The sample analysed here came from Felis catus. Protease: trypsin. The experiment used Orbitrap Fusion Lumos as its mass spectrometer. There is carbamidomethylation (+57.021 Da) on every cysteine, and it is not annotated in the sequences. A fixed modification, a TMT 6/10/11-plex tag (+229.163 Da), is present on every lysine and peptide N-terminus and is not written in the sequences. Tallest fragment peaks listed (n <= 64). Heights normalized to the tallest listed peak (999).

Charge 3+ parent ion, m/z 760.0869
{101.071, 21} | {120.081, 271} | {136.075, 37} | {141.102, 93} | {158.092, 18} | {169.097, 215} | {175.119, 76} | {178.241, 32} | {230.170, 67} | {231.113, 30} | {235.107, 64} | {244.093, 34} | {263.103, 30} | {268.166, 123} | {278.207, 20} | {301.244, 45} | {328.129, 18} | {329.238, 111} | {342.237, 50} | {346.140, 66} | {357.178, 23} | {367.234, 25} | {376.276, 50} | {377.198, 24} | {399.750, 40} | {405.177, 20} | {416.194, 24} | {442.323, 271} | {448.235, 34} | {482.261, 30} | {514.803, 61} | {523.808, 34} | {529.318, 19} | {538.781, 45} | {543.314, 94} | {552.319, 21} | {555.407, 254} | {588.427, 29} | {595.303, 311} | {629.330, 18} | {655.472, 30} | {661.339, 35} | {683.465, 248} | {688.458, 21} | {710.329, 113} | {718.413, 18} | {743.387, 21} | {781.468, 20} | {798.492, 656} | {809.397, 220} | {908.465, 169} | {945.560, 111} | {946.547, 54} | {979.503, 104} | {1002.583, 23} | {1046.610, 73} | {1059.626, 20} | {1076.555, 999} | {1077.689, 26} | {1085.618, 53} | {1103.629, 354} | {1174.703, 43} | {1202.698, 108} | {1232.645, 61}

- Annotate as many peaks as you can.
  175.12 y1; 377.20 y3; 448.24 y4; 595.30 y5; 710.33 y6; 809.40 y7; 908.47 y8; 979.50 y9; 1076.56 y10; 538.78 y10²⁺; 1232.65 y12; 329.24 b1; 442.32 b2; 555.41 b3; 683.47 b4; 798.49 b5; 945.56 b6; 1046.61 b7; 1103.63 b8; 1202.70 b9; 158.09 y1-NH3; 781.47 b5-NH3; 1085.62 b8-H2O; 301.24 a1; 655.47 a4; 1174.70 a9; 141.10 PA-CO internal; 169.10 PA internal; 235.11 DF-CO internal; 244.09 QD internal; 263.10 DF internal; 268.17 VPA internal; 357.18 LQD internal; 367.23 VPAV internal; 405.18 DFAA internal; 482.26 PAVVD internal; 629.33 PAVVDF internal; 101.07 imm. Q; 120.08 imm. F; 230.17 whole tag

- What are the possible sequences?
  VILQDFTGVPAVVDFAAMR (confidence 99%)

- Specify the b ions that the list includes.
  b1, b2, b3, b4, b5, b6, b7, b8 and b9.

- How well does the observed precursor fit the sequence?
  The mass error is -0.2 ppm, as the calculated m/z is 760.0871.

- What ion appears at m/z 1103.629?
  The peak at m/z 1103.629 is assigned to b8, which represents the first 8 residues (VILQDFTG), charge 1+.